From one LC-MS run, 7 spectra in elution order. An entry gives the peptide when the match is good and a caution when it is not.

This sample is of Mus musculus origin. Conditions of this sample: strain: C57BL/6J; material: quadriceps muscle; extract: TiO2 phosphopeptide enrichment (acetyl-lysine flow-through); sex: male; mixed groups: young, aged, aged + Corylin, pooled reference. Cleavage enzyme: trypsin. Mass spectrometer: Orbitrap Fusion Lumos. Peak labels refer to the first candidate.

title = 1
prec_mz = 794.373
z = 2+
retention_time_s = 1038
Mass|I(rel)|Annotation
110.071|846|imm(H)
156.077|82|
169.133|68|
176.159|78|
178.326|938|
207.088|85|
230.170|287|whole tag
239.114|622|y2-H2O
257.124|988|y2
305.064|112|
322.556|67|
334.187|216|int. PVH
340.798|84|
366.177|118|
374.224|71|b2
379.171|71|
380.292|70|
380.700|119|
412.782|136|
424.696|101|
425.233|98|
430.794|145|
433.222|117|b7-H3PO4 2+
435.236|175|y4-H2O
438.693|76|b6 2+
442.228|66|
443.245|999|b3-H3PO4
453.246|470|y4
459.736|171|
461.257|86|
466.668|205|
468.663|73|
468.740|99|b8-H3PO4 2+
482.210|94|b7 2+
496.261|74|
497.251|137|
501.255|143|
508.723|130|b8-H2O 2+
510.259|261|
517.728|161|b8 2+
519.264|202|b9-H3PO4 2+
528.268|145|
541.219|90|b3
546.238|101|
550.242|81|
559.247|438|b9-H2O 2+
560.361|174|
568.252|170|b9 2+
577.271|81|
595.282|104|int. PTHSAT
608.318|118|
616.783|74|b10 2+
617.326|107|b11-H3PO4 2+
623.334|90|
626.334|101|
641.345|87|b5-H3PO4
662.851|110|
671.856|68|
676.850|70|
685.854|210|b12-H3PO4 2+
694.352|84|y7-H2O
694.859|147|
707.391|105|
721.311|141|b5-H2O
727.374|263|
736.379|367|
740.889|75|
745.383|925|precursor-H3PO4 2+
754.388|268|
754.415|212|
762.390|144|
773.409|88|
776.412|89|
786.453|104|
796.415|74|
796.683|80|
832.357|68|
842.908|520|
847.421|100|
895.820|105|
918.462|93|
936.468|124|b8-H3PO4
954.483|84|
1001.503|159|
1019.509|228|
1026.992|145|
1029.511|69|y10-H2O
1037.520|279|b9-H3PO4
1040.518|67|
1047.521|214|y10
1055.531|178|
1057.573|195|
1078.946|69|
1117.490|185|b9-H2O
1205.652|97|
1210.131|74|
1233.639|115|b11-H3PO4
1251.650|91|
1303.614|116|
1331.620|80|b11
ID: [+229.1629]-GSS[+79.9663]PTHSATPVHT (prob. 98%)

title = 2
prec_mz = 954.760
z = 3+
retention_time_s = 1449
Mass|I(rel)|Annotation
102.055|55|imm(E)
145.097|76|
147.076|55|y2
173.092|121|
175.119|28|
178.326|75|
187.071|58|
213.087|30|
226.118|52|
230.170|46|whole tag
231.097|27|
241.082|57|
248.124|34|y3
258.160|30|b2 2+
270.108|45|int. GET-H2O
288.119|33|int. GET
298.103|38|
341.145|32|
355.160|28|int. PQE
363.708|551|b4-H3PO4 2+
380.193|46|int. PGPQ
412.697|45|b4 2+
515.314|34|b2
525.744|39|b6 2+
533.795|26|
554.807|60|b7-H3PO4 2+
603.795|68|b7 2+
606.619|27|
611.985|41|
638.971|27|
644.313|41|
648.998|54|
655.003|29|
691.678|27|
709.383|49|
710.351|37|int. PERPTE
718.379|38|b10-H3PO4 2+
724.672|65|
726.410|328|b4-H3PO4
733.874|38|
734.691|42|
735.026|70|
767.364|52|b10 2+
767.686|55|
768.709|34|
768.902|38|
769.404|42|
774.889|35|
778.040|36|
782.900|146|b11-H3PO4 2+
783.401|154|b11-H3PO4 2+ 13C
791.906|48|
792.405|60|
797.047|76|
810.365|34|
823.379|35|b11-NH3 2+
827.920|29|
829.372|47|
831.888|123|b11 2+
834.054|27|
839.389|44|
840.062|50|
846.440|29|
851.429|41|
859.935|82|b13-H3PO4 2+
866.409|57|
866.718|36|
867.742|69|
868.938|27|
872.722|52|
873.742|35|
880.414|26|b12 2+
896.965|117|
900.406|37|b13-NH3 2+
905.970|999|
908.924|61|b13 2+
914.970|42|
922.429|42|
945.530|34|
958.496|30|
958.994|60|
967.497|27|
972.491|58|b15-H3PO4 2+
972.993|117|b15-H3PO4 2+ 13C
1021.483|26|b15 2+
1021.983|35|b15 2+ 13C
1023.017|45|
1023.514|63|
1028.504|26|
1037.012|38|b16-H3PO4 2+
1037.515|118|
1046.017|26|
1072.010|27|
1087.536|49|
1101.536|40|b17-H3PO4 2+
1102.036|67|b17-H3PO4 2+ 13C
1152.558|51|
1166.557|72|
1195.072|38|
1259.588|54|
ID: [+229.1629]-ERQT[+79.9663]PERPTEEPGPQEEEGETAG (prob. 99%)

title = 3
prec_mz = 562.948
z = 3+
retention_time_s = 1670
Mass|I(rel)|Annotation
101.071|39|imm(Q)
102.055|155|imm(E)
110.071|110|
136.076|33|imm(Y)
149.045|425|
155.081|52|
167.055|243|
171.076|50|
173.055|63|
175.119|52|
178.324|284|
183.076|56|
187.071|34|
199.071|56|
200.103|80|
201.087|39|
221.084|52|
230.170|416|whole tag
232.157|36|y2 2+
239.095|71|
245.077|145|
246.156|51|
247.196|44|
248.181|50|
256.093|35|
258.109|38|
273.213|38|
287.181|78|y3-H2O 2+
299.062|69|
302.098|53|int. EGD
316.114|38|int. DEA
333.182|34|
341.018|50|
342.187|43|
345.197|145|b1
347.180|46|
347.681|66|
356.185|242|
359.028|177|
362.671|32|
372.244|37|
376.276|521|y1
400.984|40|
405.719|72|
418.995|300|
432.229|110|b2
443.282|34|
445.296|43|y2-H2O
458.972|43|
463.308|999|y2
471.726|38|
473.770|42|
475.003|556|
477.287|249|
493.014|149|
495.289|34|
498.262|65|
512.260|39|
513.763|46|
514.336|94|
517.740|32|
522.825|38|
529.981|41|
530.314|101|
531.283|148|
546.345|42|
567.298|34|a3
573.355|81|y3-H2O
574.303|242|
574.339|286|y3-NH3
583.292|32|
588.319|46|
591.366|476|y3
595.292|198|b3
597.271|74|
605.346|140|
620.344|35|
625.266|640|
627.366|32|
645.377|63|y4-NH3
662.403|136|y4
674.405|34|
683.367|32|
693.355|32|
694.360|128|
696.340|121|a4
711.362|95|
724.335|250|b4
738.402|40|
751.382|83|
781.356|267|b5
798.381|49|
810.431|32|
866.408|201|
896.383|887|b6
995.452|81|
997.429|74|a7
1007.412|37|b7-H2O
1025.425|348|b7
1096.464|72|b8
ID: [+229.1629]-DSYEGDEAQSK[+229.1629] (prob. 75%)

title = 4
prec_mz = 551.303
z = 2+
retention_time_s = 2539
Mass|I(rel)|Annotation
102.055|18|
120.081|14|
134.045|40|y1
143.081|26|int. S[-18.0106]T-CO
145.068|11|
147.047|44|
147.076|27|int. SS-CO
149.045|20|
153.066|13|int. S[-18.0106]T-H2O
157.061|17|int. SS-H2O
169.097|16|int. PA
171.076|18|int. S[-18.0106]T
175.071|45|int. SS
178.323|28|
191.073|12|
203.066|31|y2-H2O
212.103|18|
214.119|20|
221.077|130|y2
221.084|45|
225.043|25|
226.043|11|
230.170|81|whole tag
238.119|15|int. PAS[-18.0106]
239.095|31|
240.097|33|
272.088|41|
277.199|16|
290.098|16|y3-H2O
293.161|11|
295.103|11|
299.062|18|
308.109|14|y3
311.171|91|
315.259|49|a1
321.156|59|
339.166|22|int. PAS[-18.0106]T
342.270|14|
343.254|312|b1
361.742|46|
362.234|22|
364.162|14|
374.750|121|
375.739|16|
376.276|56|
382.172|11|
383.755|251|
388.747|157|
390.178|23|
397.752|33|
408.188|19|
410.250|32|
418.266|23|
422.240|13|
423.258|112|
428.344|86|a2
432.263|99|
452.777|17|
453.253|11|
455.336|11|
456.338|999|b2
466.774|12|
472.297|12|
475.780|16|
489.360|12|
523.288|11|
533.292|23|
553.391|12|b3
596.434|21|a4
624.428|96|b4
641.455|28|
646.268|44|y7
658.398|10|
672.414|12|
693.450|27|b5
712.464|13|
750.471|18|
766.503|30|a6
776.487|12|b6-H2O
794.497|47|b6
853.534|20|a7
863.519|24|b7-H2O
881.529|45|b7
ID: [+229.1629]-LIPAS[-18.0106]TSSD (prob. 60%); else [+229.1629]-LIPAST[-18.0106]SSD (prob. 25%)
The fragments leave the site open.

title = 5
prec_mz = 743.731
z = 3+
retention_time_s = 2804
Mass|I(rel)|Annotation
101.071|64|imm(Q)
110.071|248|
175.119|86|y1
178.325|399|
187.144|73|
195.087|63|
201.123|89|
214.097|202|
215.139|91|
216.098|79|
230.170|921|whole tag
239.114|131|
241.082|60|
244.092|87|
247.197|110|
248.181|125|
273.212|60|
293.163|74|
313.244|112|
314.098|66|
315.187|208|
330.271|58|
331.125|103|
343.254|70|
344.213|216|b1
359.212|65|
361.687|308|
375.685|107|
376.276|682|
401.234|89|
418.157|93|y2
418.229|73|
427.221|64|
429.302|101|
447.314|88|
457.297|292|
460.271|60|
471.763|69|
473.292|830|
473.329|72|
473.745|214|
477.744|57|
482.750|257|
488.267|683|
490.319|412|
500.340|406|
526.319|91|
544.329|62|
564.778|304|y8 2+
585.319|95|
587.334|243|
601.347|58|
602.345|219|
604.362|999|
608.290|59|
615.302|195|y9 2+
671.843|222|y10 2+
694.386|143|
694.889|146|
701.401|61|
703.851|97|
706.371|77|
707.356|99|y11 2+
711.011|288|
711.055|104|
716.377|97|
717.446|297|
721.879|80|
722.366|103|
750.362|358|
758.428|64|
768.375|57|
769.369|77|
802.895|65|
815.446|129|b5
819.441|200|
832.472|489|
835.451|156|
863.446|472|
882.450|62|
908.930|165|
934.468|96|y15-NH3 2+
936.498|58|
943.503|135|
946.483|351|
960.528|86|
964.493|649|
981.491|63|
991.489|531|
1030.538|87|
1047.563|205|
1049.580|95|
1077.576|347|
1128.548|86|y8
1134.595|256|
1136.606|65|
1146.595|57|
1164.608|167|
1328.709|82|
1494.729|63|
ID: [+229.1629]-NSVVWALTEQRALLY[+79.9663]R with an M+1 precursor (prob. 45%)

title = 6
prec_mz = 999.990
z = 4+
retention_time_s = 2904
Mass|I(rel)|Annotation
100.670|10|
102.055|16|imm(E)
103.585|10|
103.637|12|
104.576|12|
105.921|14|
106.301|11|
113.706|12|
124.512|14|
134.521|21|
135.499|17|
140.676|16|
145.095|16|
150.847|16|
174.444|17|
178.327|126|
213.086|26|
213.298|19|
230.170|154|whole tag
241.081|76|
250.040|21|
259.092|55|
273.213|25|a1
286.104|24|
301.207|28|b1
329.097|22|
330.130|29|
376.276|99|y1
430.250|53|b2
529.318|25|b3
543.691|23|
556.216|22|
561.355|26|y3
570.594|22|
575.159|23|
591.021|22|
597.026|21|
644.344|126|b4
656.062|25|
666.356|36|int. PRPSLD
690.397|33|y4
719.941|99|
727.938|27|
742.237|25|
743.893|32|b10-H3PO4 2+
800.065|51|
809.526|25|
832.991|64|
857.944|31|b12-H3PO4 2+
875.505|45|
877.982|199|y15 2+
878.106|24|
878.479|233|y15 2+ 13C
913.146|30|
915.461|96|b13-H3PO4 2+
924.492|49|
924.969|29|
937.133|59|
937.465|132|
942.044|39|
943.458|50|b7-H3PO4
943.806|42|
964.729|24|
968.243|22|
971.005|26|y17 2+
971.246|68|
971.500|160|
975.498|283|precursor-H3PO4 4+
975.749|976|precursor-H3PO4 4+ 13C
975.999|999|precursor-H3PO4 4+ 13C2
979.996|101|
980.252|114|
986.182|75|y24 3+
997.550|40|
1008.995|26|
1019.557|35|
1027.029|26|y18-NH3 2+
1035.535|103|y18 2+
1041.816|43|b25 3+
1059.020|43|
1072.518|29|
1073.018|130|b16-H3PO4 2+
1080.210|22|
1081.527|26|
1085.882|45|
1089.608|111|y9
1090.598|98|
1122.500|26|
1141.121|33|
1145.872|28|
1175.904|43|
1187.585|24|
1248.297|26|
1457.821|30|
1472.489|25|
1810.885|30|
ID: [+229.1629]-AEVDT[+79.9663]ESGEK[+229.1629]VEDQ[+0.9840]GEPRPSLDAGSAIEANK[+229.1629] (prob. 55%); else [+229.1629]-AEVDTES[+79.9663]GEK[+229.1629]VEDQGEPRPSLDAGSAIEANK[+229.1629] with an M+1 precursor (prob. 10%); else [+229.1629]-AEVDT[+79.9663]ESGEK[+229.1629]VEDQGEPRPSLDAGSAIEANK[+229.1629] with an M+1 precursor (prob. 10%); else [+229.1629]-AEVDT[+79.9663]ESGEK[+229.1629]VEDQGEPRPSLDAGSAIEAN[+0.9840]K[+229.1629] (prob. 10%)

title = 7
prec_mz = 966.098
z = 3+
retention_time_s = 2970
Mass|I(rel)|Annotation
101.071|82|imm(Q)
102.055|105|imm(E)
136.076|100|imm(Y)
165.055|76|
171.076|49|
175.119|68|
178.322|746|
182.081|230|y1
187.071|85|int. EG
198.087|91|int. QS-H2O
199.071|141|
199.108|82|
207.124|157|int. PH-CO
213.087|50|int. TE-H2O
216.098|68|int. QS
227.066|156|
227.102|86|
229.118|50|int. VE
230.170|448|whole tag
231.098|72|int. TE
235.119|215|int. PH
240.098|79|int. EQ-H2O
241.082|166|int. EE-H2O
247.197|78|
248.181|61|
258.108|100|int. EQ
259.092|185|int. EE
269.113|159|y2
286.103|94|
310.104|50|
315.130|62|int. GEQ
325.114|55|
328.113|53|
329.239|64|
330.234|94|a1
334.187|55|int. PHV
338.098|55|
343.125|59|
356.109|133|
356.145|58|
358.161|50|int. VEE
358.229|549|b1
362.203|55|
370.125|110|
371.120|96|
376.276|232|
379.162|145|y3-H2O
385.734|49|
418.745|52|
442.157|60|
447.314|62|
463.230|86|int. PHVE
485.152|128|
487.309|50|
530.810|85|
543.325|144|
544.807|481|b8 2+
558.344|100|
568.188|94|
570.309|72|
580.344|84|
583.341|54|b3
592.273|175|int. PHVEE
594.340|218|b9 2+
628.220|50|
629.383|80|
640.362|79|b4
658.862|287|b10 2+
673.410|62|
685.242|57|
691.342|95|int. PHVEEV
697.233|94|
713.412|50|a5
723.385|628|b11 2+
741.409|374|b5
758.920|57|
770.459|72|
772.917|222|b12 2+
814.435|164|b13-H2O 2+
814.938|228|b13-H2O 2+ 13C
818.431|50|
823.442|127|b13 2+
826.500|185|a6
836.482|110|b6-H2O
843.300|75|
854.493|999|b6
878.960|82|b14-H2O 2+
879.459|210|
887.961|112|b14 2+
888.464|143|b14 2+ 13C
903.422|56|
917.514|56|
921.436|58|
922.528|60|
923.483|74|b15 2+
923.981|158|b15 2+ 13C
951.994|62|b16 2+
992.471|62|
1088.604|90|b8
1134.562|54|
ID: [+229.1629]-QPQGTIPHVEEVTEAGDS[+79.9663]EGEQSY (prob. 85%); else [+229.1629]-QPQGTIPHVEEVTEAGDSEGEQS[+79.9663]Y (prob. 5%)
The fragments leave the site open.